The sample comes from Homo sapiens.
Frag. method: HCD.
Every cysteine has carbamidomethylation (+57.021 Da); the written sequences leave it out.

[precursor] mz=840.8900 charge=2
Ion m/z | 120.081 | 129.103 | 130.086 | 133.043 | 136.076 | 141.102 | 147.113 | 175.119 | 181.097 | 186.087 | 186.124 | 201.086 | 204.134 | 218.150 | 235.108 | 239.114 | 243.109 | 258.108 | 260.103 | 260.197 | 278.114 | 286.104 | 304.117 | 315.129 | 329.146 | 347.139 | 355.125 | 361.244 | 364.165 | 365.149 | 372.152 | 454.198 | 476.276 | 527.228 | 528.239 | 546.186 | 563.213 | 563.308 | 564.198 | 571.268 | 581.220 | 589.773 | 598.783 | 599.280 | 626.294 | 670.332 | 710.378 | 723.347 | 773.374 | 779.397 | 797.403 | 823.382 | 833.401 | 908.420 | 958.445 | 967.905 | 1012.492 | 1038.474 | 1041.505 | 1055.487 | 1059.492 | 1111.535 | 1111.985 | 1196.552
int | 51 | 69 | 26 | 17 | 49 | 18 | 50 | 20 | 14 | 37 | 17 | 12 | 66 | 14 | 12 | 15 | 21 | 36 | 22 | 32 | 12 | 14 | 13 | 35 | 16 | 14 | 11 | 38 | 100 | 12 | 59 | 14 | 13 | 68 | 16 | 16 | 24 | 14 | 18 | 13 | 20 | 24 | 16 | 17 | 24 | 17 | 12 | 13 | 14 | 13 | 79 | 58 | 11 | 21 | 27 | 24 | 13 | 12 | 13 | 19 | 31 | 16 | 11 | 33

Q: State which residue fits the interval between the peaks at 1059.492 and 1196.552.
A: That is a gap of 137.060, so it matches histidine (H) (residue mass 137.059).

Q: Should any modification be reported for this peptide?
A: Yes, it is modified: carbamylation on the N-terminus.

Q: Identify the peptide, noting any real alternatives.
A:
  [Carbamyl]-AAEGIHTGQFVYCGK	99%

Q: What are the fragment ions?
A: 147.113 y1, 204.134 y2, 364.165 y3, 527.228 y4, 626.294 y5, 958.445 y8, 1059.492 y9, 1196.552 y10, 598.783 y10++, 186.087 b2, 315.129 b3, 372.152 b4, 723.347 b7, 908.420 b9, 1055.487 b10, 129.103 y1-H2O, 130.086 y1-NH3, 186.124 y2-H2O, 347.139 y3-NH3, 589.773 y10-H2O++, 1038.474 b10-NH3, 201.086 internal-AE, 239.114 internal-HT, 258.108 internal-AEG, 120.081 imm F, 133.043 imm C(cam), 136.076 imm Y, 599.280 y10++ iso1

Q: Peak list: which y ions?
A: y1, y2, y3, y4, y5, y8, y9 and y10.